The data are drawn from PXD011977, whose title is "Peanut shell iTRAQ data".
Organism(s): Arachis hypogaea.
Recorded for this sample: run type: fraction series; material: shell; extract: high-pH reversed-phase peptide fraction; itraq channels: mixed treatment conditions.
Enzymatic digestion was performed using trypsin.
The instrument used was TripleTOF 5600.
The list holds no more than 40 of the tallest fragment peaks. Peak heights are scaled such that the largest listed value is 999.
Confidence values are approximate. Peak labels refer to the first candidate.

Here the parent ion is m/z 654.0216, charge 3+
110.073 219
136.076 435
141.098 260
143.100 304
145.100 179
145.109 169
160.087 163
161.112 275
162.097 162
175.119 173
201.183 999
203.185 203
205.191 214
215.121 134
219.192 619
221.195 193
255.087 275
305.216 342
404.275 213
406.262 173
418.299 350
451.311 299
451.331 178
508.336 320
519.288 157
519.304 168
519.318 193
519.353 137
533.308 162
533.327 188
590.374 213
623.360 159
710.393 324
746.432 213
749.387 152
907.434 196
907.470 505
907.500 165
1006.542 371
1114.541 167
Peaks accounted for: 451.311 = y1+ +K(+304.21) | 508.336 = y2+ +G | 623.360 = y3+ +D | 710.393 = y4+ +S | 418.299 = b1+ +(+304.21)-L | 533.327 = b2+ +N(+0.98) | 749.387 = b4+ +TD | 907.470 = b6+ +TG | 1006.542 = b7+ +V
Proposed sequence: (+304.21)-LN(+0.98)TDTGVMLSDGK(+304.21) 0.98
PTMs: an iTRAQ 8-plex tag on the N-terminus, deamidation on N2 and an iTRAQ 8-plex tag on K13
Calculated mass: 1959.0444 Da
Mass error: -0.7 ppm
Bonds covered: 9 of 12
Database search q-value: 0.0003
From protein: Alcohol dehydrogenase 1 (Ahy_B08g094338, A0A444Y8L6)
Measured neutral mass: 1959.043 Da